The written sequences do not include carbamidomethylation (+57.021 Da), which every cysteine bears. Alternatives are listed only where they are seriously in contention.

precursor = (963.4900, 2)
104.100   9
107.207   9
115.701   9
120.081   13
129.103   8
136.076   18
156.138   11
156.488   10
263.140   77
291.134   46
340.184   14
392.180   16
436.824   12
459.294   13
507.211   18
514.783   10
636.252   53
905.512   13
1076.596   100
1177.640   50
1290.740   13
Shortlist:
1) [Delta:H(2)C(2)]-TYTDELTPIESAVSVFK, 0.40
2) something else, 0.60
Fragment annotation:
120.081: imm(F)
129.103: y1-H2O
136.076: imm(Y)
263.140: a2
291.134: b2
340.184: int. PIE
392.180: b3
507.211: b4
636.252: b5
1076.596: y10
1177.640: y11
1290.740: y12

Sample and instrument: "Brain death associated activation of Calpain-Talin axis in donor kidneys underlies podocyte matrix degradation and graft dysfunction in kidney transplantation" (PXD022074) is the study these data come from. The sample was taken from Homo sapiens. Sample conditions: run type: fraction series; material: kidney cortex biopsy, pooled; fraction: gel slice 18. Proteins were proteolysed with trypsin. The instrument in this experiment was Q Exactive HF.